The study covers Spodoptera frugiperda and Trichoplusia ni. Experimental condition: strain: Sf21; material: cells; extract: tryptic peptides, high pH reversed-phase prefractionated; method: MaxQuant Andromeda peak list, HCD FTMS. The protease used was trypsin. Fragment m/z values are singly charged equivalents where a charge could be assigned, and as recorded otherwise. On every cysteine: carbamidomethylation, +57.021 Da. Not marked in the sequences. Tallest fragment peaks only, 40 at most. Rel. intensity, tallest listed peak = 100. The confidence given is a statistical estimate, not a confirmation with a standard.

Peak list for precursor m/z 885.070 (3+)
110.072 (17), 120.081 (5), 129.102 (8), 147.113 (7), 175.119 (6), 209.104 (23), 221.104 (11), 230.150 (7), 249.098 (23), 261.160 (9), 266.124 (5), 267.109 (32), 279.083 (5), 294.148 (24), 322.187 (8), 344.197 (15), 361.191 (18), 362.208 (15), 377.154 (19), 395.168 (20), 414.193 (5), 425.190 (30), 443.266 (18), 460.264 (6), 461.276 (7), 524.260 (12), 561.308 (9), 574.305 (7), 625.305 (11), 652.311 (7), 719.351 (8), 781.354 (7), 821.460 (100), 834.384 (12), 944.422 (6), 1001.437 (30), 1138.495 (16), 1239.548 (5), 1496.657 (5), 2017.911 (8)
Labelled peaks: y1 +R (175.119), y6 (652.311), y7 +E (781.354), y8 +Y (944.422), y9 +G (1001.437), y10 +H (1138.495), y11 +T (1239.548), y13 +QE (1496.657), y18 (2017.911), b2 +EH (267.109), b3 +Q (395.168), b2-H2O (249.098), b3-H2O (377.154), b6-H2O (719.351), immonium H (110.072), immonium F (120.081)
Proposed sequence: EHQLQTFTTAQETHGYESMGTTR, 0.99
Modifications: none
Formula: C111H169N33O41S
Calculated monoisotopic mass: 2652.1874 Da
Share of listed intensity explained: 37%
Cleavages seen: 11 of 22
Precursor neutral mass: 2652.188 Da
Stretches of unproven order: E1-H2, L4-Q5, T6-A10, Q11-E12, S18-T22